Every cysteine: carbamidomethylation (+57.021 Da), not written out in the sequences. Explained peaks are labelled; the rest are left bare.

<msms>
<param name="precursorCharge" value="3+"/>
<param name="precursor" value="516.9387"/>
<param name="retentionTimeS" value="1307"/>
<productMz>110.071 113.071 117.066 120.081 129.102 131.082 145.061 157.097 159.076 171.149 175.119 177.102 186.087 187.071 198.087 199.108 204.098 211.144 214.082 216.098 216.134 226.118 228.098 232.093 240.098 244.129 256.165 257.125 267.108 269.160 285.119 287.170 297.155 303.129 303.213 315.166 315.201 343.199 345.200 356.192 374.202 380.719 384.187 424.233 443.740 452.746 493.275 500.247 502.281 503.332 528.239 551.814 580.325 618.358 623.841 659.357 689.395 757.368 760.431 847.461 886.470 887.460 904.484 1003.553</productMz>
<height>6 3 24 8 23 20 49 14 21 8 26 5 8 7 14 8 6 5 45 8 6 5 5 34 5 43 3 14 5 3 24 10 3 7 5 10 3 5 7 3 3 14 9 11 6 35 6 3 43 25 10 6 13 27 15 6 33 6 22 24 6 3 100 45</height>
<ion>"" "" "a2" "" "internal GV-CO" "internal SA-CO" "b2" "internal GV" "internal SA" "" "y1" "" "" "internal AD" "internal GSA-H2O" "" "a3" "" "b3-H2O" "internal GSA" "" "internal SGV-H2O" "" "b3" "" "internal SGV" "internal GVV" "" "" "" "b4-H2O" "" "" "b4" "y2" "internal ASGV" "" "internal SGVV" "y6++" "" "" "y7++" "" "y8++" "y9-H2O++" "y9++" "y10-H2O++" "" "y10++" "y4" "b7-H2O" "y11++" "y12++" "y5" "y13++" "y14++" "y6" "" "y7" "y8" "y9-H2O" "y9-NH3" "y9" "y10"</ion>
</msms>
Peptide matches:
1. SGSASGVVGSAADSLKR [high, 99%]
Mods: none | Formula: C62H109N21O25 | Monoisotopic mass: 1547.7903 Da | Precursor error: +2.5 ppm | Share of listed intensity explained: 87% | Protein: PspA/IM30 family regulatory protein (CCNA_02447, A0A0H3CC43) | Order not fixed by the main ion series: S1-G2, S14-L15

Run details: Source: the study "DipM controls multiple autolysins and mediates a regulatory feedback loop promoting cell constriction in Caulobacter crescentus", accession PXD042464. Origin (species): Caulobacter vibrioides. The study maps protein interaction partners of the cell-division regulator DipM and its autolysin targets in Caulobacter crescentus by crosslinking co-immunoprecipitation and mass spectrometry. These runs belong to the SdpA-FLAG bait experiment, in which the FLAG-tagged lytic transglycosylase SdpA is compared with an untagged SdpA control strain. Sample conditions: strain: NA1000 derivative; material: cells; extract: anti-FLAG co-immunoprecipitation after formaldehyde crosslinking. Proteins were subjected to digestion with trypsin. The mass spectrometer used was Q Exactive Plus, with HCD as the fragmentation method.